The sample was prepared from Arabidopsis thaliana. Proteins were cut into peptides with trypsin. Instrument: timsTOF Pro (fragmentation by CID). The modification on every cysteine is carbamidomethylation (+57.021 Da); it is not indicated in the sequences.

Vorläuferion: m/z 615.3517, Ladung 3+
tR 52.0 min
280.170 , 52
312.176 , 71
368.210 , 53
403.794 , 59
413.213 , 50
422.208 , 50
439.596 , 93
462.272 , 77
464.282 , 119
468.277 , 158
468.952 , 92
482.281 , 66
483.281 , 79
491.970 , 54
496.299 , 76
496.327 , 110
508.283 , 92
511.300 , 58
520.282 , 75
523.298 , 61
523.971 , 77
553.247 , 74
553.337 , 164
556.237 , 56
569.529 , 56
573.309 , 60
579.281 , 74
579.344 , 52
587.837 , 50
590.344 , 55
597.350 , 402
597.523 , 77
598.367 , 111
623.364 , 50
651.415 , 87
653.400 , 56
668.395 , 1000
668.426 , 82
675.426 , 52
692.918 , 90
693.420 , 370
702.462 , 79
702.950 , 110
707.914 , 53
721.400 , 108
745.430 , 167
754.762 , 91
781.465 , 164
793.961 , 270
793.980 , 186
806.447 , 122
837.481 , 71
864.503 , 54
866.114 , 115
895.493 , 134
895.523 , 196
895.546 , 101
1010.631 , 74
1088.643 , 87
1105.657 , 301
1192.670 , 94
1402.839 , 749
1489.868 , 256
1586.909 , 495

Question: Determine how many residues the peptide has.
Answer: Number of residues: 18.

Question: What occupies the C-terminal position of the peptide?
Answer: Arginine (R)

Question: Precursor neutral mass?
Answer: It is 1843.033 Da, since (m/z − 1.00728) × 3 gives that value.

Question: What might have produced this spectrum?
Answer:
1. GLSPSPLSPLNIATALHR - 99%

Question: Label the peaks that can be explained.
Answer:
y2 312.18
y4 496.30
y5 597.35
y6 668.40
y7 781.47
y8 895.52
y10 1105.66
y10++ 553.34
y11 1192.67
y12++ 653.40
y13 1402.84
y14 1489.87
y14++ 745.43
y15 1586.91
y15++ 793.96
y16++ 837.48
y5-H2O 579.34
y10-NH3 1088.64
y11-H2O++ 587.84
y13-H2O++ 692.92
b8-H2O 721.40

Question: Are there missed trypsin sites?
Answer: There are none.

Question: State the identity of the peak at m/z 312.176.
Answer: The m/z 312.176 peak is y2, meaning the last 2 residues (HR), charge 1+.

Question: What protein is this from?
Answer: RAP domain-containing protein, chloroplastic (RAP, Q8VZE7), residues 279 to 296; the same sequence is also encoded elsewhere (other genes: 3).

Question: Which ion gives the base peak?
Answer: The ion y6 gives the peak at m/z 668.395; it corresponds to the last 6 residues (ATALHR), charge 1+.